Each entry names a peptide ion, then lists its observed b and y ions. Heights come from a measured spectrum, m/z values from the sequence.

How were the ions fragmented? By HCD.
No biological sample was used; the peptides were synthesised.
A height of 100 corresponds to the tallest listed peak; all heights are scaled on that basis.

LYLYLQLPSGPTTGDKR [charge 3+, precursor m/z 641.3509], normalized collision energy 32
1) 175.119=6 <y1>
2) 277.155=88 <b2>
3) 303.214=41 <y2>
4) 387.709=3 <y7^2>
5) 390.239=28 <b3>
6) 416.220=6 <y8^2>
7) 418.241=1 <y3>
8) 459.736=3 <y9^2>
9) 475.262=3 <y4>
10) 508.262=53 <y10^2>
11) 553.302=6 <b4>
12) 564.804=19 <y11^2>
13) 576.310=3 <y5>
14) 628.833=6 <y12^2>
15) 666.386=2 <b5>
16) 677.358=4 <y6>
17) 685.375=11 <y13^2>
18) 766.907=12 <y14^2>
19) 774.410=10 <y7>
20) 794.445=3 <b6>
21) 823.449=10 <y15^2>
22) 831.432=11 <y8>
23) 904.981=2 <y16^2>
24) 918.464=14 <y9>
25) 1015.517=100 <y10>
26) 1128.601=12 <y11>
27) 1256.659=3 <y12>

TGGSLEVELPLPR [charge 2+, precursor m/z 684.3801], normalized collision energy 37
1) 159.076=31 <b2>
2) 175.119=7 <y1>
3) 216.098=26 <b3>
4) 272.172=30 <y2>
5) 303.130=25 <b4>
6) 385.256=5 <y3>
7) 416.214=9 <b5>
8) 482.309=93 <y4>
9) 545.257=6 <b6>
10) 595.393=82 <y5>
11) 644.325=3 <b7>
12) 724.435=85 <y6>
13) 823.504=100 <y7>
14) 952.546=98 <y8>
15) 1065.630=33 <y9>
16) 1152.662=10 <y10>
17) 1209.684=8 <y11>
18) 1266.705=3 <y12>

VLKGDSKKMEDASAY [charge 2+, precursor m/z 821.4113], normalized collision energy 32
1) 182.081=50 <y1>
2) 213.160=36 <b2>
3) 253.118=35 <y2>
4) 340.150=10 <y3>
5) 341.255=9 <b3>
6) 398.276=14 <b4>
7) 411.187=6 <y4>
8) 513.303=28 <b5>
9) 616.321=28 <b11^2>
10) 651.840=40 <b12^2>
11) 695.356=70 <b13^2>
12) 715.335=81 <y13^2>
13) 728.430=17 <b7>
14) 730.874=100 <b14^2>
15) 771.877=25 <y14^2>
16) 856.525=15 <b8>
17) 914.392=20 <y8>
18) 987.566=9 <b9>
19) 1042.487=5 <y9>
20) 1116.608=9 <b10>
21) 1129.519=22 <y10>
22) 1231.635=16 <b11>
23) 1244.546=10 <y11>
24) 1301.568=46 <y12>
25) 1389.704=8 <b13>
26) 1429.663=22 <y13>

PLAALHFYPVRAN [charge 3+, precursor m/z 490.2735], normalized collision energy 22
1) 133.061=2 <y1>
2) 211.144=28 <b2>
3) 278.664=11 <y5^2>
4) 282.181=4 <b3>
5) 302.184=44 <b6^2>
6) 353.218=3 <b4>
7) 360.199=4 <y3>
8) 375.719=50 <b7^2>
9) 433.730=4 <y7^2>
10) 457.250=35 <b8^2>
11) 459.267=2 <y4>
12) 466.302=6 <b5>
13) 502.259=9 <y8^2>
14) 556.320=57 <y5>
15) 558.801=3 <y9^2>
16) 594.320=8 <y10^2>
17) 603.361=12 <b6>
18) 629.838=100 <y11^2>
19) 686.380=40 <y12^2>
20) 719.383=18 <y6>
21) 750.430=3 <b7>
22) 866.452=10 <y7>
23) 913.493=1 <b8>

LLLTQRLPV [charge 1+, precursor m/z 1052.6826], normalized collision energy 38
1) 215.139=45 <y2>
2) 227.175=80 <b2>
3) 328.223=11 <y3>
4) 340.259=21 <b3>
5) 441.307=19 <b4>
6) 484.324=15 <y4>
7) 612.383=9 <y5>
8) 713.430=6 <y6>
9) 725.467=100 <b6>
10) 838.551=18 <b7>

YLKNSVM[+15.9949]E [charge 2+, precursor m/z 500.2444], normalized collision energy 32
1) 148.060=36 <y1>
2) 277.155=28 <b2>
3) 295.096=100 <y2>
4) 303.666=2 <b5^2>
5) 353.200=4 <b6^2>
6) 394.164=4 <y3>
7) 405.250=3 <b3>
8) 426.718=2 <b7^2>
9) 481.196=1 <y4>
10) 519.293=11 <b4>
11) 595.239=3 <y5>
12) 606.325=19 <b5>
13) 705.393=29 <b6>
14) 723.334=92 <y6>
15) 836.418=29 <y7>
16) 852.428=4 <b7>